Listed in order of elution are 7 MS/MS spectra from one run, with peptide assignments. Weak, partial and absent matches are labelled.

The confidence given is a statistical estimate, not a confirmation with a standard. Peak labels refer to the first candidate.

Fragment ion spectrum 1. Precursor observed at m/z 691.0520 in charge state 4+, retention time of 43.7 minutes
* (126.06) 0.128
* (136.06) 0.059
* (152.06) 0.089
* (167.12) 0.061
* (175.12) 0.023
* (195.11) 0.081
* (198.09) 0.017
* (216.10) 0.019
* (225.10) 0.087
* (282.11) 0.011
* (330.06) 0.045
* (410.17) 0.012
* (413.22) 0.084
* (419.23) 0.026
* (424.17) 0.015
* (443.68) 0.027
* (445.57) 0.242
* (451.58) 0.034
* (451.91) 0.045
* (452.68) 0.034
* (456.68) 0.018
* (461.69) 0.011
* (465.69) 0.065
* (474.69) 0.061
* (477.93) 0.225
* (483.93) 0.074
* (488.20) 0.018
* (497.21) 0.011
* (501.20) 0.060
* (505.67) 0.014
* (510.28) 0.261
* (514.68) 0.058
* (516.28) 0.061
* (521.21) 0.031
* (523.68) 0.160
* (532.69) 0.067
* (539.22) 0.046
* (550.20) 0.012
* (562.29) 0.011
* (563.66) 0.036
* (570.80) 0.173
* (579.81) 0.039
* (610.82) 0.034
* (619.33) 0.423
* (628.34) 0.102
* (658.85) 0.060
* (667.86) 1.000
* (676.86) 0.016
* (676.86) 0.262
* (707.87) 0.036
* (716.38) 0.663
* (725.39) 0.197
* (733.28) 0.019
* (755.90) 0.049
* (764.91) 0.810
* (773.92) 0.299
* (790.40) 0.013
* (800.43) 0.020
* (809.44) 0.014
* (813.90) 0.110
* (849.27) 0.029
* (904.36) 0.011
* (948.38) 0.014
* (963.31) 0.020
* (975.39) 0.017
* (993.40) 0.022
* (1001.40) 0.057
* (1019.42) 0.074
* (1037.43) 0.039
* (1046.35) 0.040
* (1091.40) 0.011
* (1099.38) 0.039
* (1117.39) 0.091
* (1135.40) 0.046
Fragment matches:
- 175.12: y1
- 813.90: y14++
- 225.10: b2
- 849.27: b8
- 963.31: b9
- 532.69: b10++
- 1135.40: b11
- 790.40: y7-H3PO4
- 570.80: y10-H3PO4++
- 619.33: y11-H3PO4++
- 667.86: y12-H3PO4++
- 716.38: y13-H3PO4++
- 764.91: y14-H3PO4++
- 800.43: y15-H3PO4++
- 539.22: b6-H3PO4
- 1046.35: b10-H2O
- 523.68: b10-H2O++
- 1037.43: b11-H3PO4
- 1117.39: b11-H2O
- 167.12: int PP-CO
- 195.11: int PP
- 198.09: int NT-H2O
- 216.10: int NT
Best candidate: SHSGTS(+79.97)PDNTAPPPPPPRPQPSHS(+79.97)R, probability 0.25; or SHSGTS(+79.97)PDNTAPPPPPPRPQPS(+79.97)HSR, probability 0.25; or SHS(+79.97)GTSPDNTAPPPPPPRPQPSHS(+79.97)R, probability 0.15; or SHS(+79.97)GTSPDNTAPPPPPPRPQPS(+79.97)HSR, probability 0.15
These differ only in where the modification sits.
Precursor neutral mass: 2760.179 Da

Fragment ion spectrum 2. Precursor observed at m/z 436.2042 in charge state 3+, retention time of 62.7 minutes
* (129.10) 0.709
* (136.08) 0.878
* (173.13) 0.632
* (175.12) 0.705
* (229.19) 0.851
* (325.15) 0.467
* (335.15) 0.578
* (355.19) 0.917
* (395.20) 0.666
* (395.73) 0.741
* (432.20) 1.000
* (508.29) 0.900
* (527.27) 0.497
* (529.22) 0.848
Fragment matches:
- 175.12: y1
- 335.15: y2
- 432.20: y3
- 395.20: b4
- 508.29: b5
Best candidate: HSLGLT(+79.97)VSPC(+57.02)R, probability 0.55; or HSLGLTVS(+79.97)PC(+57.02)R, probability 0.40
These differ only in where the modification sits.
Source protein: Uncharacterized protein C14orf93 (C14orf93, Q9H972)
Precursor neutral mass: 1305.591 Da

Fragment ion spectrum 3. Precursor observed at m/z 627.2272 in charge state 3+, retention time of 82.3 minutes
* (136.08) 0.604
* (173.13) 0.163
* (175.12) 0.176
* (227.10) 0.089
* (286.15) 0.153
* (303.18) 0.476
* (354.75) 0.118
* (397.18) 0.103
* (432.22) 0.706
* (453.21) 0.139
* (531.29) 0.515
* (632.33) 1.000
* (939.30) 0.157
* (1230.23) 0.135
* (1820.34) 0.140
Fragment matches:
- 175.12: y1
- 303.18: y2
- 432.22: y3
- 531.29: y4
- 632.33: y5
- 286.15: y2-NH3
- 136.08: imm. Y
Best candidate: YYS(+79.97)DS(+79.97)DDELTVEQR, probability 0.30; or Y(+79.97)YSDS(+79.97)DDELTVEQR, probability 0.15; or Y(+79.97)YS(+79.97)DSDDELTVEQR, probability 0.15; or YY(+79.97)S(+79.97)DSDDELTVEQR, probability 0.10
These differ only in where the modification sits.
Precursor neutral mass: 1878.660 Da

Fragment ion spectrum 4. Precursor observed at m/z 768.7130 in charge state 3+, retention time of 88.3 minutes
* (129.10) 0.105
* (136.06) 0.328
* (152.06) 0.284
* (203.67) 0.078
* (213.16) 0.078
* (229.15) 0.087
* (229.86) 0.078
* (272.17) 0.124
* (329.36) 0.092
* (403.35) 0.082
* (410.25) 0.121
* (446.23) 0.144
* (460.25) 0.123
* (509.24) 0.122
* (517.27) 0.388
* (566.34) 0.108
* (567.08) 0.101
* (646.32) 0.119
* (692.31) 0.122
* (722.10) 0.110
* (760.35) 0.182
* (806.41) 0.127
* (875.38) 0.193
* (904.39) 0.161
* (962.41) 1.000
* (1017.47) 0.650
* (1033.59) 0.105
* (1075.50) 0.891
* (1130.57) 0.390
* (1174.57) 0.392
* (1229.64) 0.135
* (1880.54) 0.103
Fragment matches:
- 272.17: y2
- 446.23: y4
- 517.27: y5
- 646.32: y6
- 760.35: y7
- 875.38: y8
- 962.41: y9
- 1075.50: y10
- 1174.57: y11
- 692.31: b6
- 904.39: b8
- 1017.47: b9
- 509.24: b9++
- 1130.57: b10
- 1229.64: b11
- 410.25: b4-H3PO4
- 806.41: b8-H3PO4
- 460.25: b9-H3PO4++
- 566.34: b11-H3PO4++
- 213.16: int IV
Best candidate: GRLT(+79.97)PSPDIIVLSDNEASSPR, probability 0.75; or GRLTPS(+79.97)PDIIVLSDNEASSPR, probability 0.25
These differ only in where the modification sits.
Source protein: Transcriptional repressor p66-beta (GATAD2B, Q8WXI9)
Precursor neutral mass: 2303.117 Da

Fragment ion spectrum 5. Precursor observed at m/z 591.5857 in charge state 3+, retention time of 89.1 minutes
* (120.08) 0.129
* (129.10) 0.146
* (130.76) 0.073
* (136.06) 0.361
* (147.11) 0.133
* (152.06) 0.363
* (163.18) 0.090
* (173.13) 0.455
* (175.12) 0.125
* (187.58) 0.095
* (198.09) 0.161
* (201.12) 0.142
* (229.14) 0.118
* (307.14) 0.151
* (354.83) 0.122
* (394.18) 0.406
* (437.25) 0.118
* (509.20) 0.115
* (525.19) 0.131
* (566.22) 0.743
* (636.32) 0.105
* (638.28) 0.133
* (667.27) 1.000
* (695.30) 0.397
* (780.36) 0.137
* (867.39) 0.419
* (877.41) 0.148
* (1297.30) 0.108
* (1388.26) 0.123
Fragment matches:
- 147.11: y1
- 307.14: y2
- 394.18: y3
- 509.20: y4
- 566.22: y5
- 667.27: y6
- 780.36: y7
- 867.39: y8
- 129.10: y1-H2O
- 525.19: b5-H3PO4
- 638.28: b6-H3PO4
- 695.30: b7-H3PO4
- 173.13: int LS-CO
- 201.12: int LS
Best candidate: NS(+79.97)PEDLGLSLTGDSC(+57.02)K, probability 0.99
Chemical formula: C68H114N19O32PS
Calculated mass: 1771.7336 Da
Bonds covered: 8 of 15
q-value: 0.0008
Source protein: TP53-binding protein 1 (TP53BP1, Q12888)
Precursor neutral mass: 1771.735 Da

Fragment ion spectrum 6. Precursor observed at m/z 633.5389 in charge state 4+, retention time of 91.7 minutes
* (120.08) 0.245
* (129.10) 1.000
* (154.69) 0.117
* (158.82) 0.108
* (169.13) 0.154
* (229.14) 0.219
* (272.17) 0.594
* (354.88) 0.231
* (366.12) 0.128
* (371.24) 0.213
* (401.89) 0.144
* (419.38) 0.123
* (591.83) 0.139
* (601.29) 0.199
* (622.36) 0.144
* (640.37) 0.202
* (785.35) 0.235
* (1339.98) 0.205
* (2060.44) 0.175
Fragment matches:
- 272.17: y2
- 371.24: y3
- 601.29: y5
- 640.37: b6
- 785.35: y7-H3PO4
- 622.36: b6-H2O
- 120.08: imm. F
Best candidate: KLPVDSVFNKFEDEDS(+79.97)DDVPR, probability 0.85
Chemical formula: C107H164N27O42P
Calculated mass: 2530.1265 Da
Bonds covered: 4 of 20
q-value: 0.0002
Source protein: RNA-binding protein 25 (RBM25, P49756)
Precursor neutral mass: 2530.126 Da

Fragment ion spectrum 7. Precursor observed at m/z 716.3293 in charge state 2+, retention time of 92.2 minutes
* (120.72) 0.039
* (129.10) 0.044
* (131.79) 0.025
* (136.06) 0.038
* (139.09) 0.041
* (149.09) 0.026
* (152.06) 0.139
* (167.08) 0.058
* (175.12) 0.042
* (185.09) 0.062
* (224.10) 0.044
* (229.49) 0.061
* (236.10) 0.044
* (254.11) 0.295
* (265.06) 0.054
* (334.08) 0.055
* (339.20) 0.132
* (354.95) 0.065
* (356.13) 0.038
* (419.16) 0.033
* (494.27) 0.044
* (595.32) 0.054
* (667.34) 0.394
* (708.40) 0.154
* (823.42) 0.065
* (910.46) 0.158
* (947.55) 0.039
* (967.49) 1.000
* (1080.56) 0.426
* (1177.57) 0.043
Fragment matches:
- 175.12: y1
- 494.27: y4
- 595.32: y5
- 708.40: y6
- 823.42: y7
- 910.46: y8
- 967.49: y9
- 1080.56: y10
- 265.06: b2
- 167.08: b2-H3PO4
- 254.11: b3-H3PO4
- 334.08: b3-H2O
- 667.34: parent-H3PO4++
- 185.09: int PS
Best candidate: S(+79.97)PSLGSDLTFATR, probability 0.95
Chemical formula: C58H95N16O24P
Calculated mass: 1430.6443 Da
Bonds covered: 9 of 12
Source protein: Beta-2-syntrophin (SNTB2, Q13425)
Precursor neutral mass: 1430.644 Da

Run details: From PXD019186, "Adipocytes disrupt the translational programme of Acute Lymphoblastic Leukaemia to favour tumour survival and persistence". Species: Homo sapiens. Nalm-6 cells isolated from co-culture, lysed in urea buffer, reduced, alkylated and trypsin digested; desalted on Oasis HLB, phosphopeptides enriched with TiO2; nanoLC (EASY-Spray C18) Q Exactive Plus, data-dependent top-15 HCD. Experimental condition: strain: Nalm-6; material: leukaemia cells isolated from co-culture; health: acute lymphoblastic leukaemia; medium: RPMI 1640 with 10% FBS; extract: phosphopeptides (TiO2 enrichment). The digesting enzyme was trypsin.